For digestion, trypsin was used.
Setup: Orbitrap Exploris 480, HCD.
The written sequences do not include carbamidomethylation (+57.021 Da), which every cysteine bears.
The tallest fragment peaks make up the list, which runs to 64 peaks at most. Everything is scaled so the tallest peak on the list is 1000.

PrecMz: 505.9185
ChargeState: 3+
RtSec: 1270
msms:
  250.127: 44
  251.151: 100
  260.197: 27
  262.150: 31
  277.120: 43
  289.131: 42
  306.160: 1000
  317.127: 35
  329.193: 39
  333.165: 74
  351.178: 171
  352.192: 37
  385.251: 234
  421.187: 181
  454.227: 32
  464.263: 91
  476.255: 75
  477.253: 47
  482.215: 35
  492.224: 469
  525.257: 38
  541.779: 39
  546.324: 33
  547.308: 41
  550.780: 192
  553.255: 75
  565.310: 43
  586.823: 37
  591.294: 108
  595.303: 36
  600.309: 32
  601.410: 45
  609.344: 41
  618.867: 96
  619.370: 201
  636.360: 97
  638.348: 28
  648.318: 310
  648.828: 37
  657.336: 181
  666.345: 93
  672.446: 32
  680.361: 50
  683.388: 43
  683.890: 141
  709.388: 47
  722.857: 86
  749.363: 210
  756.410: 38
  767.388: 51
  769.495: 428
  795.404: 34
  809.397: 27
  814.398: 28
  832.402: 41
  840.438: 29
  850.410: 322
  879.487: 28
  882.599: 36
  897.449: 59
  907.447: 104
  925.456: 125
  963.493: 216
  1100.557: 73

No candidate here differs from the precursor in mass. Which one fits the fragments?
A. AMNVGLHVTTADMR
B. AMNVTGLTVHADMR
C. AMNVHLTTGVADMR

AMNVHLTTGVADMR (C). Ion matches (b and y): 9 for A, 9 for B and 18 for C.

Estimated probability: 0.99
Matched peaks:
y2	306.16
y3	421.19
y4	492.22
y5	591.29
y6	648.32
y7	749.36
y8	850.41
y9	963.49
y10	1100.56
y10 2+	550.78
y11 2+	600.31
y12 2+	657.34
y13 2+	722.86
b3	317.13
b5	553.26
b6	666.35
b7	767.39
b9	925.46
y8-H2O	832.40
y10-H2O 2+	541.78
y12-NH3 2+	648.83
b9-H2O	907.45
b9-H2O 2+	454.23
a3	289.13
a6	638.35
internal HL	251.15
internal NVH	351.18
internal NVHL	464.26
internal MNVH	482.22